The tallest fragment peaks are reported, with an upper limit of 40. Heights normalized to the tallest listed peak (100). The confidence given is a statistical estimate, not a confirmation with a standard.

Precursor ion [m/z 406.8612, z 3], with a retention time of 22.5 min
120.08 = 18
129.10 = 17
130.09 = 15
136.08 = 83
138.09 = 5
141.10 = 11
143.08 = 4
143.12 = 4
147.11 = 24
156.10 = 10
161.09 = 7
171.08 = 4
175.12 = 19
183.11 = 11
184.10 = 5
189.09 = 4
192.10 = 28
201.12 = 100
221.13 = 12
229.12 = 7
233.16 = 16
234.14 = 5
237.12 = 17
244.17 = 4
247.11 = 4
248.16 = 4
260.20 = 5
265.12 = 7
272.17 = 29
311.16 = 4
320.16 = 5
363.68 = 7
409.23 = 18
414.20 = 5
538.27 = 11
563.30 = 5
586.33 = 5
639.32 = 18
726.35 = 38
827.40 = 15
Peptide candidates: {"DLYTSTEHPR": "firm, 99%"}
Mods: none
Precursor error: -4.8 ppm
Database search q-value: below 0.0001
Source protein: Cytoplasmic dynein 2 intermediate chain 1 (Dync2i1, Q8C761)
Residues: 73-82
Species: Mus musculus
Observed mass: 1217.562 Da
Labelled peaks: 201.12 -> a2, 136.08 -> immonium Y, 726.35 -> y6, 272.17 -> y2, 175.12 -> y1, 639.32 -> y5, 409.23 -> y3, 237.12 -> int. YT-CO, 827.40 -> y7, 538.27 -> y4, 161.09 -> int. TS-CO, 265.12 -> int. YT, 363.68 -> y6^2+, 229.12 -> b2, 414.20 -> y7^2+, 320.16 -> y5^2+, 189.09 -> int. TS, 247.11 -> int. YT-H2O, 171.08 -> int. TS-H2O, 311.16 -> y5-H2O^2+

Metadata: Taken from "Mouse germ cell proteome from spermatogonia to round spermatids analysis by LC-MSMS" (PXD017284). Derived from Mus musculus. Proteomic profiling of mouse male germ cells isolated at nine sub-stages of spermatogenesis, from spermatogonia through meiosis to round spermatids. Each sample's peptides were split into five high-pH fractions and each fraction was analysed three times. Experimental condition: material: male germ cells; time: round spermatids; fraction: fraction 1. Protein cleavage by trypsin. The instrument in this experiment was Q Exactive HF; ions were fragmented by HCD.